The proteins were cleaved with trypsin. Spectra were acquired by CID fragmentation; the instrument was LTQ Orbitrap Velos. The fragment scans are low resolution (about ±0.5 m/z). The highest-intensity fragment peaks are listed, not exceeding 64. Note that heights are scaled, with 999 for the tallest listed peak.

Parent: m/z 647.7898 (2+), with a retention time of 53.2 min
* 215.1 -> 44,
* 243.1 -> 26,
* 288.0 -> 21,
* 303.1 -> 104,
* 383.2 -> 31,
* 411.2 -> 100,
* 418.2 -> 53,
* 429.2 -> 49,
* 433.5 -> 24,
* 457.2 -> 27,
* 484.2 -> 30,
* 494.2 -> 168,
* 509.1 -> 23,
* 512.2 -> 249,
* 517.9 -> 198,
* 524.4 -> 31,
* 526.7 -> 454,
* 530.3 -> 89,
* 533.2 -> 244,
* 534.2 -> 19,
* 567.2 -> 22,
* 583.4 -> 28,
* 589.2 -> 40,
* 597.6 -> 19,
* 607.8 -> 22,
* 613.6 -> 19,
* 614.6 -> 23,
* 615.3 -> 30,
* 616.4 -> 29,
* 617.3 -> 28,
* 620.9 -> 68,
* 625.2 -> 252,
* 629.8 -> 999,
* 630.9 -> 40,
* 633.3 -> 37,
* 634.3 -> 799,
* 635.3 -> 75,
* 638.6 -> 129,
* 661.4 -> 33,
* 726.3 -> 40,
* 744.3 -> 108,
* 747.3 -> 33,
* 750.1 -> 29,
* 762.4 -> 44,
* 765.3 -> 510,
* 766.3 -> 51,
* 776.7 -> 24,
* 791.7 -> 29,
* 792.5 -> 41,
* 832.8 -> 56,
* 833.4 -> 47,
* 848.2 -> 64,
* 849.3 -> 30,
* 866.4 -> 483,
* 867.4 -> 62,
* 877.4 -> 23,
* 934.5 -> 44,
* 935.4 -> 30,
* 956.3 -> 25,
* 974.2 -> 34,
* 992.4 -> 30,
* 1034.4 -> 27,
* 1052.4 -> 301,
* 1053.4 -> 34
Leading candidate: EIWTMTDDQR - near certain
PTMs: none
Elemental formula: C54H83N15O20S
Explained intensity: 65%
Annotation: 634.3 (y5) | 765.3 (y6) | 866.4 (y7) | 526.7 (y8^2) | 1052.4 (y8) | 512.2 (b4-18) | 533.2 (y4) | 517.9 (y8-18^2) | 638.6 (precursor-18^2) | 744.3 (b6-18) | 303.1 (y2) | 411.2 (b3-18) | 530.3 (b4) | 635.3 (y5 isotope) | 867.4 (y7 isotope) | 418.2 (y3) | 766.3 (y6 isotope) | 429.2 (b3) | 762.4 (b6) | 215.1 (a2) | 633.3 (a5) | 1053.4 (y8 isotope) | 747.3 (y6-18) | 661.4 (b5) | 383.2 (y6^2) | 992.4 (b8) | 583.4 (y9^2) | 1034.4 (y8-18) | 243.1 (b2) | 877.4 (b7) | 534.2 (y4 isotope)